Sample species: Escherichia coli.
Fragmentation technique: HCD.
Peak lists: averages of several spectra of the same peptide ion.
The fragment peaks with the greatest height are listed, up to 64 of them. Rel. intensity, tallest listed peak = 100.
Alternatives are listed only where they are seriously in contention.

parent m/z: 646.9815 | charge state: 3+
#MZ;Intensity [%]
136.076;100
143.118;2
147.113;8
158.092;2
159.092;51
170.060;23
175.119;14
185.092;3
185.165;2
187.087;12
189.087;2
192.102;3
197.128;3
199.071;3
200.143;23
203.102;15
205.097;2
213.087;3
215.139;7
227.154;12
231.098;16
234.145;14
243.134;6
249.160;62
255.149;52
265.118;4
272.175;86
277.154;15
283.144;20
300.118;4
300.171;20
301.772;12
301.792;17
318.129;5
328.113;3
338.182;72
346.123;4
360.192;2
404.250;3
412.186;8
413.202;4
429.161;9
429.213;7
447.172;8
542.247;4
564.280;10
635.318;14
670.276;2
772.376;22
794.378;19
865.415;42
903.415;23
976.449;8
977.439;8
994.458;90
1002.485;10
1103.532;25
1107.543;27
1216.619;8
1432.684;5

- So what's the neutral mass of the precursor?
  The value is 1937.923 Da, the product of (m/z − 1.00728) and 3.

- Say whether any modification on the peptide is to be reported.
  Yes. On the peptide: carbamidomethylation on C13.

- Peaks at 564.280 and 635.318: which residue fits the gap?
  The observed gap, 71.038, agrees with the residue mass of alanine (A), 71.037.

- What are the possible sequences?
  LYTESEITVMHAC[Carbamidomethyl]GLSK - 0.99

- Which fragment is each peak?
  * 136.08 = Y immonium
* 147.11 = y1
* 234.15 = y2
* 249.16 = a2
* 277.15 = b2
* 300.12 = internal-TES-H2O
* 318.13 = internal-TES
* 328.11 = internal-ESE-H2O
* 346.12 = internal-ESE
* 360.19 = b3-H2O
* 404.25 = y4
* 447.17 = internal-TESE
* 564.28 = y5
* 635.32 = y6
* 772.38 = y7
* 903.42 = y8
* 1002.49 = y9
* 1103.53 = y10
* 1216.62 = y11
* 1432.68 = y13